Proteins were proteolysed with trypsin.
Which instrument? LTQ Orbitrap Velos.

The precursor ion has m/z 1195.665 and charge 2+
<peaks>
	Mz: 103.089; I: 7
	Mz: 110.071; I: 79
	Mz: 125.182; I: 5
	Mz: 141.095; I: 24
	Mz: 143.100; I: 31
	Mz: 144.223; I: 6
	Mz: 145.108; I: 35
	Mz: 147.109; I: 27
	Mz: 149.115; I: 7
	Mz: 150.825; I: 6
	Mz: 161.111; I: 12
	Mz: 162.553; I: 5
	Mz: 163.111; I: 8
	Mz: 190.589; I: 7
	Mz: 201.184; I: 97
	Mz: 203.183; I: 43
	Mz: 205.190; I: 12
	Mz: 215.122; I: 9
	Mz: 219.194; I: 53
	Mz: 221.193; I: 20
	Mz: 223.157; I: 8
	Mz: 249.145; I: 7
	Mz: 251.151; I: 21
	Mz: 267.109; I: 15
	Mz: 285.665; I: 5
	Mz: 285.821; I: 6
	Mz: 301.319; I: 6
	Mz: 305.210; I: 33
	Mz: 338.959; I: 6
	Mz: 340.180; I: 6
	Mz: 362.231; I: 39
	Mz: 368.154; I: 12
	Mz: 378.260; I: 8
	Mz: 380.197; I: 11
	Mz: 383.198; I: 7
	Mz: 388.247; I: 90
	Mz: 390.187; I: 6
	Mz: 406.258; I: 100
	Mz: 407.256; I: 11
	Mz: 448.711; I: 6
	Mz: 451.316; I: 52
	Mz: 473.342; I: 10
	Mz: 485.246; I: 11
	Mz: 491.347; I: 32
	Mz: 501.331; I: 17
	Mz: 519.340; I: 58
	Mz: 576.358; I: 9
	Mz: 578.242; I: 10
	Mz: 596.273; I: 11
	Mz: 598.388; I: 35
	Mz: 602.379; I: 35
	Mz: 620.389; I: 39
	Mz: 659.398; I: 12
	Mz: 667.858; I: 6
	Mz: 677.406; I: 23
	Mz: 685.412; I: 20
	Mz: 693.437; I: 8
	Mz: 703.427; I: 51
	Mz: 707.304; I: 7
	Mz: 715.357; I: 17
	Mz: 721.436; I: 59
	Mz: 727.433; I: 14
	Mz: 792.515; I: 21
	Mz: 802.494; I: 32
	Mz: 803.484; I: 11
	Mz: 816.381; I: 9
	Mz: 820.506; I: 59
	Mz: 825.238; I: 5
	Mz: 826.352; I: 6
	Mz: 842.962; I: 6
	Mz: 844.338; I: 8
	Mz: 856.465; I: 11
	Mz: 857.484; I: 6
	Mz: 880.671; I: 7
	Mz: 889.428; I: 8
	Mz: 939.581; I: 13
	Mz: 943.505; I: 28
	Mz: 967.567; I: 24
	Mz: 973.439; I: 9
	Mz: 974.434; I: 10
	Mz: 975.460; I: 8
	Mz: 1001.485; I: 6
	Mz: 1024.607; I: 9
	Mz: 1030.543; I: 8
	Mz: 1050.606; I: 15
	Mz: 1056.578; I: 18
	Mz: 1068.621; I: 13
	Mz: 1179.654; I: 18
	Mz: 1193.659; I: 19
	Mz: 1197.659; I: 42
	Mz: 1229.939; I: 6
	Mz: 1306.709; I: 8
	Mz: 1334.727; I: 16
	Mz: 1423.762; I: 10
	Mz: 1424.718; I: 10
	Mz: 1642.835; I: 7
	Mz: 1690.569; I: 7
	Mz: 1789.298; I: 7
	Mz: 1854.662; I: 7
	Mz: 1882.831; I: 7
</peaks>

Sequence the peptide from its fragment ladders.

Neutral mass 2389.315 Da (precursor m/z 1195.665, 2+).

y ladder, read from the C-terminal end, beginning with water plus a proton (19.018):
y1 451.316: +432.298 = K(+304.21)
y2 598.388: +147.072 = F
y3 727.433: +129.045 = E
y4 856.465: +129.032 = E
y5 943.505: +87.040 = S
y6 1056.578: +113.073 = L/I
End of the y ladder to MH+: 1333.74 = unidentified residues

b series from the N-terminal end, starting value H+ (1.007):
b1 406.258: +405.251 = T with the terminal +304.21
b2 519.340: +113.082 = L/I
b3 620.389: +101.049 = T
b4 721.436: +101.047 = T
b5 820.506: +99.070 = V
b6 967.567: +147.061 = F
b7 1068.621: +101.054 = T
b8 1197.659: +129.038 = E
b9 1334.727: +137.068 = H

This spectrum was matched to (+304.21)-TLTTVFTEHLSEEFK(+304.21), which has a computed mass of 2389.299 Da. The mass differences alone cannot distinguish L from I.

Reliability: 99%
Peak assignments:
y1 451.316
y2 598.388
y3 727.433
y4 856.465
y5 943.505
y6 1056.578
y7 1193.659
y9 1423.762
b1 406.258
b2 519.340
b3 620.389
b4 721.436
b5 820.506
b6 967.567
b7 1068.621
b8 1197.659
b9 1334.727
b9^2+ 667.858
b2-H2O 501.331
b3-H2O 602.379
b4-H2O 703.427
b5-H2O 802.494
b7-H2O 1050.606
b8-H2O 1179.654
a1 378.260
a2 491.347
a4 693.437
a5 792.515
a6 939.581
int(HL) 251.151
int(EH) 267.109
int(TEH) 368.154
imm(H) 110.071
intact tag 305.210